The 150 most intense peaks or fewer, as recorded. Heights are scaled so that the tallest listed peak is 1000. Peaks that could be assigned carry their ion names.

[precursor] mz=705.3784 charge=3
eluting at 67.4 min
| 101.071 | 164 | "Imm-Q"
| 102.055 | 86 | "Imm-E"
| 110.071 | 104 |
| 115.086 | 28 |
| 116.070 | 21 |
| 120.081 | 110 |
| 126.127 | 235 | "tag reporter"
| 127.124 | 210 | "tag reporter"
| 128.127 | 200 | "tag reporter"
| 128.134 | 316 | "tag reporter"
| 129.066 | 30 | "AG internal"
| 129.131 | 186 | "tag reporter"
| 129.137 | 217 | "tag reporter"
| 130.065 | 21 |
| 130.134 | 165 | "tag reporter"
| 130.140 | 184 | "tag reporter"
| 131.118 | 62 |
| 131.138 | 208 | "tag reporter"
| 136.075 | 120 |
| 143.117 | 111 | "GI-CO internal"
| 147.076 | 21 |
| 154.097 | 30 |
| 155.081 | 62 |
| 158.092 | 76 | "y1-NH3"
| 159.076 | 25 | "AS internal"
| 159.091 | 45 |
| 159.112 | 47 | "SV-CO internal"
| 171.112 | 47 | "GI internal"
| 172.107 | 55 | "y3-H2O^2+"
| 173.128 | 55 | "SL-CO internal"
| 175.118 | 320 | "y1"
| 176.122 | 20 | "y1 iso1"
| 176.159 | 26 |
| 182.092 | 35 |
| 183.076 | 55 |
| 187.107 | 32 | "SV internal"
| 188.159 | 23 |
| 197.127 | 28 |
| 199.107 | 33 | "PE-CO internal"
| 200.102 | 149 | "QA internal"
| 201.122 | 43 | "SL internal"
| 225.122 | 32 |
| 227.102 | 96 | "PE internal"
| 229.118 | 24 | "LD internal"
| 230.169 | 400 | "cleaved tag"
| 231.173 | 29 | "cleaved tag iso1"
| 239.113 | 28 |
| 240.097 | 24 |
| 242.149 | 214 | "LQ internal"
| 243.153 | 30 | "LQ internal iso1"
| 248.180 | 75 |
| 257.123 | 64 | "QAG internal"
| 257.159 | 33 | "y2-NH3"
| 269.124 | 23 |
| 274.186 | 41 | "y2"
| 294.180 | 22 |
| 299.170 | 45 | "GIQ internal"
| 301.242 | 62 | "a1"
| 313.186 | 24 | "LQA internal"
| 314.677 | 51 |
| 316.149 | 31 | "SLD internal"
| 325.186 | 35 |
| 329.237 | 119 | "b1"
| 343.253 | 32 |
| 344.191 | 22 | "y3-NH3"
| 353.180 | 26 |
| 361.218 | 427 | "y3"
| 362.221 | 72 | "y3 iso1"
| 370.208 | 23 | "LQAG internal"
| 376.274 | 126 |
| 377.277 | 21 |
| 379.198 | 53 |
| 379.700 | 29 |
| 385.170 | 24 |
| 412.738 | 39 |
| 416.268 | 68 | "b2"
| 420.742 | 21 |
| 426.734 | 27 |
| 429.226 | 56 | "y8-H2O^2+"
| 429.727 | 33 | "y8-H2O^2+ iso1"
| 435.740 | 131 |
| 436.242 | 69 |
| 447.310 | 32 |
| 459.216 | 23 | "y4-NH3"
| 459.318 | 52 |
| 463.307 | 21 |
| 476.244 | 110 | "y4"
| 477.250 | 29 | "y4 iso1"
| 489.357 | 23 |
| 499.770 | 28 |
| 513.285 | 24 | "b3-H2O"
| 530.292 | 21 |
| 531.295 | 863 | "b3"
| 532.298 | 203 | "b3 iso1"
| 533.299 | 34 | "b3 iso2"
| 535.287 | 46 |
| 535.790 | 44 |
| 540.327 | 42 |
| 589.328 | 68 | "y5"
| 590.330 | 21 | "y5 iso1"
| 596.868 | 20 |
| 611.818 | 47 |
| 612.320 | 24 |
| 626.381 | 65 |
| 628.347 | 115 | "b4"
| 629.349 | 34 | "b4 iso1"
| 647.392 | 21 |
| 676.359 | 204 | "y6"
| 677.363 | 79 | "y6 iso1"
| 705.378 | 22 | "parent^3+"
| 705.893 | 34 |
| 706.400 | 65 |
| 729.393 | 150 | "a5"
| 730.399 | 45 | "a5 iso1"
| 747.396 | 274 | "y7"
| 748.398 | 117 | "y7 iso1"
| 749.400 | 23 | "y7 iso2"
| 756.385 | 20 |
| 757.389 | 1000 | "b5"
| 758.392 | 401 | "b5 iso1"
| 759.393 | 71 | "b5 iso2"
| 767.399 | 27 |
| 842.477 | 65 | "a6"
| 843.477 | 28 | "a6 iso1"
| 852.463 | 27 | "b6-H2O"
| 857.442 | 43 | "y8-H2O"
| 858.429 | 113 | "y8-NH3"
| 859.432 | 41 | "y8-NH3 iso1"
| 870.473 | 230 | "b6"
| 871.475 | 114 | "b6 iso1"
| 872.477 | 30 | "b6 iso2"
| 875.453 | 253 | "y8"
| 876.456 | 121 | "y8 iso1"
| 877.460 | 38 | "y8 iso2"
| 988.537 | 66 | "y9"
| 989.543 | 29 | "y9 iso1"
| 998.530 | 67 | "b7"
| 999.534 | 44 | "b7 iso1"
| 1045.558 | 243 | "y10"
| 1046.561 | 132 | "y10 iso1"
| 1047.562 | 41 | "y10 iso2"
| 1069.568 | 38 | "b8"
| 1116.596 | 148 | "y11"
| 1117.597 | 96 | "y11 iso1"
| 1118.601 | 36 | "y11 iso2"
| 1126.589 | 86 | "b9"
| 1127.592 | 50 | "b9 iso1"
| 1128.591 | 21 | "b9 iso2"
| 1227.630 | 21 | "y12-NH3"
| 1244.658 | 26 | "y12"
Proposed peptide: (tmt)-VSDPELQAGIQASLDSVR
Certainty: 0.99
Not ruled out: none found
Calculated mass: 2113.1218 Da; Share of listed intensity explained: 83%; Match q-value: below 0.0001; Organism: Mus musculus; Precursor neutral mass: 2113.113 Da; Stretches of unproven order: none

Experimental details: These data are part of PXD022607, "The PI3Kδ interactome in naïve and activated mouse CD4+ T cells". The sample was prepared from Mus musculus. Experimental condition: material: CD4+ T cell blasts; extract: streptavidin affinity purification; mixed: p110δ-AviTag vs control pull-down, unstimulated vs TCR-stimulated. The proteins were cleaved with trypsin. Instrument: Q Exactive Plus, HCD.